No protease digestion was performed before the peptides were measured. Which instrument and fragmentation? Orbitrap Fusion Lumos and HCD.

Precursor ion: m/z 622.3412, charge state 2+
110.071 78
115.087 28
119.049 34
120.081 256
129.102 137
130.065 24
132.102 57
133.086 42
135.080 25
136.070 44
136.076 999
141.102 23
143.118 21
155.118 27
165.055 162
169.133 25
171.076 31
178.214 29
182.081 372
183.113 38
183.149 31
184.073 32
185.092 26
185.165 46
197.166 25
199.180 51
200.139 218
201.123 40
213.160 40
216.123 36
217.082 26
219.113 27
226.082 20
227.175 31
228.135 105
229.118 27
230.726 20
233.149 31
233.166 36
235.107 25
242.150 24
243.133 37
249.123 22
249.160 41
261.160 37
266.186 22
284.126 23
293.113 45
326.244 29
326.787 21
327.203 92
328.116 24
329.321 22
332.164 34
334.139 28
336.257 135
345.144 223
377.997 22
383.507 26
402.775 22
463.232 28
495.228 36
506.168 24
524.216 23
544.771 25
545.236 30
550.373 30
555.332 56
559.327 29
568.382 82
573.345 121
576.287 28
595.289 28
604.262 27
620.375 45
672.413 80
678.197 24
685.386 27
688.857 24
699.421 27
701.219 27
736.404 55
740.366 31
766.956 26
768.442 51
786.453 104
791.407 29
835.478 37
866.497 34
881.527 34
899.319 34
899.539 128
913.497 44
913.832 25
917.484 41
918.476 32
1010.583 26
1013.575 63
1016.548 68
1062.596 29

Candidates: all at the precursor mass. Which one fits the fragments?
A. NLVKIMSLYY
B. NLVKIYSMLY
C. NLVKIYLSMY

Pick A, NLVKIMSLYY.

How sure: 0.99
Annotated peaks: 136.08 [immonium Y], 182.08 [y1], 183.11 [internal SL-H2O], 185.17 [internal LV-CO], 200.14 [a2], 201.12 [internal SL], 213.16 [internal LV], 228.14 [b2], 327.20 [b3], 332.16 [internal IMS], 345.14 [y2], 495.23 [internal MSLY], 550.37 [b5-H2O], 568.38 [b5], 699.42 [b6], 768.44 [b7-H2O], 786.45 [b7], 881.53 [b8-H2O], 899.54 [b8], 917.48 [y7], 1016.55 [y8], 1062.60 [b9]